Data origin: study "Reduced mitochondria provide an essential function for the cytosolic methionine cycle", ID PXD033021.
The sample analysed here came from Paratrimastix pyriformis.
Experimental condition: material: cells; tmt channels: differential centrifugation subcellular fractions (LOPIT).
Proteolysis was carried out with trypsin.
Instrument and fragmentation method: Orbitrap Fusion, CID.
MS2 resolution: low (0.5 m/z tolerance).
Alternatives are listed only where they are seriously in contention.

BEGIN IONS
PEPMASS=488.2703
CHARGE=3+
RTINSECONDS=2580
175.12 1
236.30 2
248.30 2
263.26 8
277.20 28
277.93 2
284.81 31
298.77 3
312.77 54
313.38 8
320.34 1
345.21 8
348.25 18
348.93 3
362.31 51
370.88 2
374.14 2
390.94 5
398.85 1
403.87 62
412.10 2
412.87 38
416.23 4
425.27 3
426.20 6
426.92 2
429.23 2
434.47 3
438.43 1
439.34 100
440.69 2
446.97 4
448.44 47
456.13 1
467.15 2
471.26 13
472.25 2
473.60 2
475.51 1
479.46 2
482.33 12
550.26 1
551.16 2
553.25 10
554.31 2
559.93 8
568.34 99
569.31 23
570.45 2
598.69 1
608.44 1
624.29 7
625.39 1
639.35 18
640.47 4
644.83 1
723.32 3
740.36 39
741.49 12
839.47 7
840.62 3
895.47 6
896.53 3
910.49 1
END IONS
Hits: {"(tmt)-DAHAVTAPPGAAR": "confident, 99%"}
Theoretical neutral mass: 1461.7891 Da
Intensity explained: 88%
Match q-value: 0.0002
Protein's organism: Paratrimastix pyriformis
Residues the ladder does not order: P9-R13
Peak identities: 439.34 b7-H2O²⁺; 568.34 y6; 403.87 b6-H2O²⁺; 312.77 b4²⁺; 362.31 b5²⁺; 448.44 b7²⁺; 740.36 y8; 412.87 b6²⁺; 284.81 y6²⁺; 277.20 b3²⁺; 569.31 y6 13C; 639.35 y7; 471.26 y5; 482.33 precursor-H2O³⁺; 741.49 y8 13C; 553.25 b3; 345.21 b1; 559.93 y12²⁺; 624.29 b4; 839.47 y9; 895.47 b7; 416.23 b2; 640.47 y7 13C; 723.32 b5; 896.53 b7 13C; 840.62 y9 13C; 236.30 y5²⁺; 370.88 y8²⁺; 554.31 b3 13C; 472.25 y5 13C; 910.49 y10; 625.39 b4 13C